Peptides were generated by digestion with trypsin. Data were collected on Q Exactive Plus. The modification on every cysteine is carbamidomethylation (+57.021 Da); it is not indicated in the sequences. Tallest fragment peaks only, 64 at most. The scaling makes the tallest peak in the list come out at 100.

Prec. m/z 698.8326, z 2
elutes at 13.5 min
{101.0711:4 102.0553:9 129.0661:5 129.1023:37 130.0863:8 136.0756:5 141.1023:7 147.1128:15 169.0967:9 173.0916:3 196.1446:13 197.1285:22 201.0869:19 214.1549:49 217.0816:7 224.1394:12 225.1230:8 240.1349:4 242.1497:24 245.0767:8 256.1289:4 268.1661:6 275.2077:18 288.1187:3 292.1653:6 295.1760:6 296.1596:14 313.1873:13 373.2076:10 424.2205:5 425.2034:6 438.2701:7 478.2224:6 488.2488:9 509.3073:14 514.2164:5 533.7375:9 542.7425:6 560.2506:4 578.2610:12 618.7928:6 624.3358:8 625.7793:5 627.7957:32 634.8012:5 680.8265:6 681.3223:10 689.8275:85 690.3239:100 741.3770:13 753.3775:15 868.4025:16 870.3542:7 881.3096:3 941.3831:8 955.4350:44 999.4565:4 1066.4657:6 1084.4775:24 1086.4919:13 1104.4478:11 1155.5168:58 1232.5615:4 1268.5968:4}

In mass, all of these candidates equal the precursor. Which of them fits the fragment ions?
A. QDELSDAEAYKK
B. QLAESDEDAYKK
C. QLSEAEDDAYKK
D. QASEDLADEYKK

B, namely QLAESDEDAYKK. Number of matched b and y ions: 7 for A, 18 for B, 12 for C and 7 for D.

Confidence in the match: 99%
Fragment assignments:
101.0711  a1
102.0553  E immonium
129.1023  y1-H2O
130.0863  y1-NH3
136.0756  Y immonium
147.1128  y1
173.0916  internal-AE-CO
201.0869  internal-AE
214.1549  a2
217.0816  internal-ES
224.1394  b2-H2O
225.1230  b2-NH3
242.1497  b2
245.0767  internal-DE
275.2077  y2
288.1187  internal-AES
292.1653  internal-YK
295.1760  b3-H2O
296.1596  b3-NH3
313.1873  b3
424.2205  b4-H2O
425.2034  b4-NH3
438.2701  y3
478.2224  y8(2+)
509.3073  y4
533.7375  y9-H2O(2+)
542.7425  y9(2+)
578.2610  y10(2+)
624.3358  y5
625.7793  b11(2+)
634.8012  y11(2+)
689.8275  prec-H2O(2+)
690.3239  prec-NH3(2+)
753.3775  y6
868.4025  y7
870.3542  b8-H2O
941.3831  b9-H2O
955.4350  y8
1066.4657  y9-H2O
1084.4775  y9
1104.4478  b10-H2O
1155.5168  y10
1268.5968  y11